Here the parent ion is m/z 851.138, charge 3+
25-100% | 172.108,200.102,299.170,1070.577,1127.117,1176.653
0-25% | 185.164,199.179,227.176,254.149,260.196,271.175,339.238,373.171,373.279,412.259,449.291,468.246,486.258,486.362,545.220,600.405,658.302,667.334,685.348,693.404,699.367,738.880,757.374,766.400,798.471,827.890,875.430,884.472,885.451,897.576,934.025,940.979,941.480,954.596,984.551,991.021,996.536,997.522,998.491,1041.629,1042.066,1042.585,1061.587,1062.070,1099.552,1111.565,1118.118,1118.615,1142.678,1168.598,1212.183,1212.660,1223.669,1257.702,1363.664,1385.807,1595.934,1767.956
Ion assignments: [(260.196, "y2 +IK"), (373.279, "y3 +L"), (486.362, "y4 +I"), (600.405, "y5 +N"), (897.576, "y8 +PSL"), (449.291, "y8 2+"), (954.596, "y9 +G"), (1041.629, "y10 +S"), (1142.678, "y11 +T"), (1257.702, "y12 +D"), (1385.807, "y13 +K"), (693.404, "y13 2+"), (1595.934, "y15 +PL"), (798.471, "y15 2+"), (934.025, "y18 2+ +VGD"), (984.551, "y19 2+ +T"), (1042.066, "y20 2+ +D"), (1070.577, "y21 2+ +G"), (1127.117, "y22 2+ +I"), (1176.653, "y23 2+ +V"), (200.102, "b2 +[+57.0215]-AA"), (299.170, "b3 +V"), (412.259, "b4 +I"), (685.348, "b7 +GDT"), (1062.070, "y21-NH3 2+"), (1118.118, "y22-H2O 2+"), (667.334, "b7-H2O"), (766.400, "b8-H2O"), (172.108, "a2"), (271.175, "a3"), (199.179, "internal IL-CO"), (227.176, "internal IL"), (339.238, "internal PLK"), (373.171, "internal GDTV"), (1118.615, "y22-H2O 2+ 13C")]
Top hit: [+57.0215]-AAVIGDTVGDPLKDTSGPSLNILIK
How sure: 75%

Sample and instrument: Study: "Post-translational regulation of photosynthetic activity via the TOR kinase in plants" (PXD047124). Biological source: Nicotiana benthamiana. The sample: material: leaf; treatment: biotin labelling; extract: streptavidin enrichment of biotinylated proteins. The sample was digested using trypsin. Instrument: Q Exactive; fragmentation: HCD.